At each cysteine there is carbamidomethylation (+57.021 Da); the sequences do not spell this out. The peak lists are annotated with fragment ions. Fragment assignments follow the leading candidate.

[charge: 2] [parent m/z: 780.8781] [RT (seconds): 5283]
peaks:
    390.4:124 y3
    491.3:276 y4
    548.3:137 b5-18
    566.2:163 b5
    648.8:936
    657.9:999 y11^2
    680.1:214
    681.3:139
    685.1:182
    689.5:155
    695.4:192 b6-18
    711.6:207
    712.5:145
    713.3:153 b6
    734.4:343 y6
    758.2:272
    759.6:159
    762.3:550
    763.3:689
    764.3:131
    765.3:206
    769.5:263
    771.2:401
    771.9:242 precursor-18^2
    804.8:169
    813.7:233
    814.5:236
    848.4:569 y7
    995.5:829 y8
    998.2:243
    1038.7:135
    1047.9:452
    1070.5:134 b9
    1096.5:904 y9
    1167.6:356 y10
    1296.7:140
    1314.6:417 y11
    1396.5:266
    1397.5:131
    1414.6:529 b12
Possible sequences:
1. FVFATFNNETGWK (prob. 99%)
Elemental formula: C75H101N17O20
Monoisotopic mass: 1559.7409 Da
Mass error: +0.5 ppm
Matched intensity: 49%
Protein match: Choline transporter (HNM1, P19807)
Species: Saccharomyces cerevisiae
Precursor neutral mass: 1559.742 Da

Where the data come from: The sample was taken from Saccharomyces cerevisiae. Sample details: material: mother cells; treatment: alpha-factor synchronization; time: one cell cycle after G1 release; fraction: fraction 10. The proteins underwent trypsin digestion. The measurements were made on LTQ Orbitrap. Low-resolution MS/MS; allow 0.5 m/z on fragment masses.